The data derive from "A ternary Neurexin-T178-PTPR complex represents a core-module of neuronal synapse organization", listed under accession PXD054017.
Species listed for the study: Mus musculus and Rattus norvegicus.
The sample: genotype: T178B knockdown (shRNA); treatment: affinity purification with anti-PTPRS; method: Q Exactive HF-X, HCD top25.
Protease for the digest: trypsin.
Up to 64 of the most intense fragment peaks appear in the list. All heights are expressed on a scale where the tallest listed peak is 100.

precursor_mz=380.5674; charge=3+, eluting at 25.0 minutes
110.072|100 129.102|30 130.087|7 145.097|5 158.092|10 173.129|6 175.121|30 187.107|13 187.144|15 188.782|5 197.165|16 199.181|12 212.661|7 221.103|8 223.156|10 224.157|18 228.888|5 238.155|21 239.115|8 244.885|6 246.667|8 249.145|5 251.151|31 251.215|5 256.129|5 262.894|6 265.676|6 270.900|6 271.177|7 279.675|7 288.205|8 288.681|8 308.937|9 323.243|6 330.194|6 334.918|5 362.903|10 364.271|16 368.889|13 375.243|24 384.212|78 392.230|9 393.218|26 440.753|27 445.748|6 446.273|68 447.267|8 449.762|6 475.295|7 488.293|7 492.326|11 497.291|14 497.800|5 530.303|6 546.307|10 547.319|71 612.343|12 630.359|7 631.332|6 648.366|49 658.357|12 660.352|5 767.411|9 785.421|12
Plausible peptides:
#1 KLLHTTASLR: very high
Formula: C50H90N16O14 | Matched intensity: 65% | Bonds covered: 7 of 9 | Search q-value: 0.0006 | Organism: Rattus norvegicus | Observed mass: 1138.680 Da | Residues whose order the peaks leave open: K1-L2, A7-S8
Peak identities: 110.072 [H immonium]; 158.092 [y1-NH3]; 175.121 [y1]; 221.103 [int. HT-H2O]; 223.156 [int. LH-CO]; 238.155 [b4-NH3^2]; 239.115 [int. HT]; 246.667 [b4^2]; 251.151 [int. LH]; 271.177 [y2-NH3]; 288.205 [y2]; 288.681 [b5-NH3^2]; 384.212 [y7-H2O^2]; 393.218 [y7^2]; 440.753 [y8-H2O^2]; 446.273 [y4]; 449.762 [y8^2]; 475.295 [b4-NH3]; 492.326 [b4]; 497.291 [y9-H2O^2]; 530.303 [y5-NH3]; 547.319 [y5]; 630.359 [y6-H2O]; 631.332 [y6-NH3]; 648.366 [y6]; 767.411 [y7-H2O]; 785.421 [y7]